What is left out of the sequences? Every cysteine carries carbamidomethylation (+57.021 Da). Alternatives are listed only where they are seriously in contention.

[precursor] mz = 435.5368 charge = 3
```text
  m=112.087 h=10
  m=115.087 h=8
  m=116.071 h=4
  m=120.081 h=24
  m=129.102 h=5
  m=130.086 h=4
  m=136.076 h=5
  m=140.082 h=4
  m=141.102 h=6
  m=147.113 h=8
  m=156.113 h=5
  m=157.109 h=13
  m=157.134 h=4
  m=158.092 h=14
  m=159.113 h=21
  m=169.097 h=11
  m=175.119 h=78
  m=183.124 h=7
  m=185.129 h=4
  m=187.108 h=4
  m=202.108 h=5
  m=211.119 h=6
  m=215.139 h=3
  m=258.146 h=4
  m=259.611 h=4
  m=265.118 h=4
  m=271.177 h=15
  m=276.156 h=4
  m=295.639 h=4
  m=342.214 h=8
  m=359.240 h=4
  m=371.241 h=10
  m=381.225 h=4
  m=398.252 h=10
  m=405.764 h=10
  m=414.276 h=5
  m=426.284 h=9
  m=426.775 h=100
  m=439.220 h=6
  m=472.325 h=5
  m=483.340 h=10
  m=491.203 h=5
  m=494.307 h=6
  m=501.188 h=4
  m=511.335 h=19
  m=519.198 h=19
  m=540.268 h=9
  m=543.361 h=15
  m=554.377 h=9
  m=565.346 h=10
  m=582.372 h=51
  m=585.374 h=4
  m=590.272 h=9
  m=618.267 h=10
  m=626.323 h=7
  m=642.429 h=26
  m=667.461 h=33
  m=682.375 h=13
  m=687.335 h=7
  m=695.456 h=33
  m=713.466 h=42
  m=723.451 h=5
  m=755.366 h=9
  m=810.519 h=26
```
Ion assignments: 147.113 [y1 +K], 276.156 [y2 +E], 439.220 [y3 +Y], 540.268 [y4 +T], 687.335 [y5 +F], 519.198 [b4], 618.267 [b5 +V], 129.102 [y1-H2O], 130.086 [y1-NH3], 258.146 [y2-H2O], 501.188 [b4-H2O], 491.203 [a4], 590.272 [a5], 112.087 [imm. R-NH3], 120.081 [imm. F], 136.076 [imm. Y]
Call: CRDSVFTYEK (90%)
Calculated monoisotopic mass: 1303.5867 Da | Intensity explained: 16% | From protein: Isoleucine--tRNA ligase (ileS, A0A857DG91) | Protein positions: 121-130 | Taxon: Dehalobacter restrictus | Measured neutral mass: 1303.589 Da | Stretches of unproven order: C1-S4
Another precursor seems to contribute: RAVAIALR/2 at m/z 435.29, with 175.119 [y1], 359.240 [y3], 398.252 [b4], 472.325 [y4], 511.335 [b5], 543.361 [y5], 582.372 [b6], 642.429 [y6], 695.456 [b7], 713.466 [y7]

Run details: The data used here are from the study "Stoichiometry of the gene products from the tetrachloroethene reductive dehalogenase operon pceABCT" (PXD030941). Material from Dehalobacter restrictus was analysed. Proteins were subjected to digestion with trypsin. MS/MS on Orbitrap Exploris 480, fragmentation by HCD.